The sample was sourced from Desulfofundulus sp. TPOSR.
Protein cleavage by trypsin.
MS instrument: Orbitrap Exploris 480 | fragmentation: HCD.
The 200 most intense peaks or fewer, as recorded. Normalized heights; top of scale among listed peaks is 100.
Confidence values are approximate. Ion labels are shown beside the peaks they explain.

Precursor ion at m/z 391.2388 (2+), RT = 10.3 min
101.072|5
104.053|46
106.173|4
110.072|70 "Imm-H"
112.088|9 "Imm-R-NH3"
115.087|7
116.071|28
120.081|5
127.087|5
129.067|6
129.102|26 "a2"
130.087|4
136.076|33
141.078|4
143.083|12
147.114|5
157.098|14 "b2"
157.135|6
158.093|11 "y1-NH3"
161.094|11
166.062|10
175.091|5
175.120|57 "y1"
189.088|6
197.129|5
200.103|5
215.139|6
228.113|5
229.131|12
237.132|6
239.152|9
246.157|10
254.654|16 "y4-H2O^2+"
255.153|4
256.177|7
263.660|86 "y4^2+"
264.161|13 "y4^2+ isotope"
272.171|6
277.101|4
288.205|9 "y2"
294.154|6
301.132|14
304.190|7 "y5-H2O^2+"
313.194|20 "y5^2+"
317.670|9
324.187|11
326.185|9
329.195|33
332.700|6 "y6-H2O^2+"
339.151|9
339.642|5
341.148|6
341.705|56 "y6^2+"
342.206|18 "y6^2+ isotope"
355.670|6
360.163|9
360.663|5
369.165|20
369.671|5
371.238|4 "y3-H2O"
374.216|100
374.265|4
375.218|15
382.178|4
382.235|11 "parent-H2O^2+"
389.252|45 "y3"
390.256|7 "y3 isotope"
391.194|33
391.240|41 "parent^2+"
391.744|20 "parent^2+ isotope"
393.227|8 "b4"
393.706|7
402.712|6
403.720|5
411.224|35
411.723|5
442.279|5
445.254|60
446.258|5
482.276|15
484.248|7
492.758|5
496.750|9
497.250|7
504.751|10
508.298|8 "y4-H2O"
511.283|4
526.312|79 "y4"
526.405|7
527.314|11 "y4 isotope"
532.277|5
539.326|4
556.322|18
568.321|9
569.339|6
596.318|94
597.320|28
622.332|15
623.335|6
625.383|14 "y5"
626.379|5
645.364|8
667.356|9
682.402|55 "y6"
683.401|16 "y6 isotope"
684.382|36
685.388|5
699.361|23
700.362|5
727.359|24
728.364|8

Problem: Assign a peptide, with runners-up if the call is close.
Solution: VGVHTLR
Est. probability: 0.99

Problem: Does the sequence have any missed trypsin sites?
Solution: Missed cleavages: none.